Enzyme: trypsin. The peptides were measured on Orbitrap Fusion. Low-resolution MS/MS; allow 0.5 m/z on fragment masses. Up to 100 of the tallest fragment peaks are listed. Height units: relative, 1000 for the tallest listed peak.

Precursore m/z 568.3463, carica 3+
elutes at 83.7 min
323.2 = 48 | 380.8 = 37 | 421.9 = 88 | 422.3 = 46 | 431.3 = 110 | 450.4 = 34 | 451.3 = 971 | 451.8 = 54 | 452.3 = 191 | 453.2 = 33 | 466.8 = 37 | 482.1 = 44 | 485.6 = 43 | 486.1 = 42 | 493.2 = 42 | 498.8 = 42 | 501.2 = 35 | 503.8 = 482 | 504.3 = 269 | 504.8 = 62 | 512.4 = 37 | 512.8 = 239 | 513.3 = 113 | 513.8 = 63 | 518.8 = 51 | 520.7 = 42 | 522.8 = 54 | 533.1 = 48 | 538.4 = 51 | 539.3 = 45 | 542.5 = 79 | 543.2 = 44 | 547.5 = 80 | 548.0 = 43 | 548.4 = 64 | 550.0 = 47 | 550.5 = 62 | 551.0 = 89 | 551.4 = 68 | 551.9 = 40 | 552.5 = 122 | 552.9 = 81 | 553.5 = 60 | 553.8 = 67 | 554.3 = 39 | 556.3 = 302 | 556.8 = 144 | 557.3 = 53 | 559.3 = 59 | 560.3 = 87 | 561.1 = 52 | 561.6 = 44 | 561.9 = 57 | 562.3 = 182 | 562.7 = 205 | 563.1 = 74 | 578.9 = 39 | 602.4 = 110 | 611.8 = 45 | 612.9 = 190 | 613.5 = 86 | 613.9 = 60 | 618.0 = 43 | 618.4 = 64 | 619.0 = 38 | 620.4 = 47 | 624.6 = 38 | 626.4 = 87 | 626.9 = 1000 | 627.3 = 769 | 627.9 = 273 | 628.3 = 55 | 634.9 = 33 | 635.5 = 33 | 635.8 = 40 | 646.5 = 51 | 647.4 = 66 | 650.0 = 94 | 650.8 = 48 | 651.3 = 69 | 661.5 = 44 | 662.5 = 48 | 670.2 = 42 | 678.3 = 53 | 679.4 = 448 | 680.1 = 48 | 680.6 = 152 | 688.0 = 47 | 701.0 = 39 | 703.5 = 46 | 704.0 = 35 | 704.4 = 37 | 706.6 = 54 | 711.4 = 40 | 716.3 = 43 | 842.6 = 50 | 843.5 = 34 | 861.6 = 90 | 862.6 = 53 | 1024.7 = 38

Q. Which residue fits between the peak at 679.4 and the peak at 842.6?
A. The match is tyrosine (Y): gap 163.2, residue mass 163.1.

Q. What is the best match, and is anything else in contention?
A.
  (+304.21)-LAITGTYDLK(+304.21), fairly high

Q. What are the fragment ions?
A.
y4++ 421.9
b6++ 431.3
y1+ 451.3
b7-H2O++ 503.8
b7++ 512.8
p-H2O+++ 562.7
b3+ 602.4
b9++ 626.9
y3+ 679.4
b4+ 703.5
y4+ 842.6
b6+ 861.6
b6+ 13C 862.6
b7+ 1024.7

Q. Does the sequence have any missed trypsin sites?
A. No.

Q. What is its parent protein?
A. Alpha-1-antitrypsin (SERPINA1, F6U0C8), residues 355 to 364 (shared; other genes: 1).

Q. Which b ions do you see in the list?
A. b3, b4, b6, b7 and b9.

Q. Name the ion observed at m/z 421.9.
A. At m/z 421.9: y4++, corresponding to the last 4 residues (YDLK), charge 2+.